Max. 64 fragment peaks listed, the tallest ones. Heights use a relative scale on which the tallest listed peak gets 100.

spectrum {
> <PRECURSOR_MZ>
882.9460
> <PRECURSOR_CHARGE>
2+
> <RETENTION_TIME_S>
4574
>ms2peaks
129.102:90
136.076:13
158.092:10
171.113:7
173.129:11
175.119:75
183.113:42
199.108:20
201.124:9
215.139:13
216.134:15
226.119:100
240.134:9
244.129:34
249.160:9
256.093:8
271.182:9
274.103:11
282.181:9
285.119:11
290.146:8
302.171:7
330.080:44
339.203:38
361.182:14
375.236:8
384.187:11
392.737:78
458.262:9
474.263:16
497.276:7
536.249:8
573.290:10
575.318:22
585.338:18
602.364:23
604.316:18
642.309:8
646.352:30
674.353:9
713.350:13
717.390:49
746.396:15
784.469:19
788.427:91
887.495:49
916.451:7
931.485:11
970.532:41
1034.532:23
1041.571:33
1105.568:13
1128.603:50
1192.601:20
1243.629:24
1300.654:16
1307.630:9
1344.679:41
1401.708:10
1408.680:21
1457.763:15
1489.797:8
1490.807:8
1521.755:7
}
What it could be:
#1 [Carbamidomethyl]-VSITDSAM[Oxidation]VAAATLADR (moderate, 70%)
Fragment annotation:
* 129.102 = a1
* 158.092 = y1-17
* 171.113 = internal-VA
* 173.129 = internal-SI-28
* 175.119 = y1
* 183.113 = internal-SI-18
* 201.124 = internal-SI
* 215.139 = internal-IT
* 216.134 = a2
* 226.119 = b2-18
* 244.129 = b2
* 256.093 = internal-DSA-18
* 274.103 = internal-DSA
* 290.146 = y2
* 302.171 = internal-SIT
* 339.203 = b3-18
* 361.182 = y3
* 458.262 = b4
* 474.263 = y4
* 573.290 = b5
* 575.318 = y5
* 642.309 = b6-18
* 646.352 = y6
* 713.350 = b7-18
* 717.390 = y7
* 788.427 = y8
* 887.495 = y9
* 970.532 = y10-64
* 1034.532 = y10
* 1041.571 = y11-64
* 1105.568 = y11
* 1128.603 = y12-64
* 1192.601 = y12
* 1243.629 = y13-64
* 1307.630 = y13
* 1344.679 = y14-64
* 1408.680 = y14
* 1457.763 = y15-64
* 1521.755 = y15

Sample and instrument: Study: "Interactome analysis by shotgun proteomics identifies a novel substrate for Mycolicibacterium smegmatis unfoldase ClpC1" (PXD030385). The biological material was derived from Mycolicibacterium smegmatis MC2 155. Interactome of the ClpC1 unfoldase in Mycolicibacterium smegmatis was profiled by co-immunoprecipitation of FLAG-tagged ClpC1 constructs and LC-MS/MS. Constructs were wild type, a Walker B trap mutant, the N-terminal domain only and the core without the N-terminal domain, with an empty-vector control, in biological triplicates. Sample conditions: strain: MC2155; treatment: anti-FLAG co-immunoprecipitation. The proteins underwent trypsin digestion. Data were collected on Q Exactive.